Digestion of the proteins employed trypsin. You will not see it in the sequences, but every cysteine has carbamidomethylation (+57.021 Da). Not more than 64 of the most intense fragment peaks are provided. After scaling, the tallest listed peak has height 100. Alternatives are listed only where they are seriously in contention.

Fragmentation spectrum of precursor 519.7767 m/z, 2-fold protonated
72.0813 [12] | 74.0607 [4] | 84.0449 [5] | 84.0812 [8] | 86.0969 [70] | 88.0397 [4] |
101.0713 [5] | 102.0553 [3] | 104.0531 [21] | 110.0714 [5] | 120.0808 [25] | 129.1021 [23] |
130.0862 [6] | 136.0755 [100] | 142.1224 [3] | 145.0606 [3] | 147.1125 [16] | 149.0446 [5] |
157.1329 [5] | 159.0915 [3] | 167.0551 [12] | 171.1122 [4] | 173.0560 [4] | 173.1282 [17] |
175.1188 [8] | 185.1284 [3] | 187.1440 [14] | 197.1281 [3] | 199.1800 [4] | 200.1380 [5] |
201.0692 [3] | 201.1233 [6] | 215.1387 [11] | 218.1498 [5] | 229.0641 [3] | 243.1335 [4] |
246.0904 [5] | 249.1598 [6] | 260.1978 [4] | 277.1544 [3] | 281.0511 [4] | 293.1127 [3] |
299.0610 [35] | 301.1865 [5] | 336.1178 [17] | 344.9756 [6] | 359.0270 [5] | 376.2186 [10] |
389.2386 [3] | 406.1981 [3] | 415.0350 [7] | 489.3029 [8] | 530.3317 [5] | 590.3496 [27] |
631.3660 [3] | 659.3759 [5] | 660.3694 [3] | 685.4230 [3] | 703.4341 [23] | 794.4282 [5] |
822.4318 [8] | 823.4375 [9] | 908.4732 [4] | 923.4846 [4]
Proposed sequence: DGYLTISAAK, fairly confident / DGYLTLSAAK, doubtful
These differ only by I and L, which have the same mass.
Mods: none
Elemental formula: C46H75N11O16
Calculated monoisotopic mass: 1037.5393 Da
Mass error: -0.5 ppm
Cleavages seen: 7 of 9
Order taken from the database: D1-G2, S7-A8
Annotated peaks (best match):
136.0755  imm Y
86.0969  imm L/I
590.3496  y6
129.1021  y1-18
703.4341  y7
336.1178  b3
147.1125  y1
187.1440  int. LT-28
215.1387  int. LT
376.2186  y4
84.0812  imm K-17
489.3029  y5
201.1233  y2-17
249.1598  int. YL-28
130.0862  y1-17
218.1498  y2
200.1380  y2-18
173.0560  b2
88.0397  a1
74.0607  imm T
197.1281  int. LT-18
685.4230  y7-18
145.0606  a2
277.1544  int. YL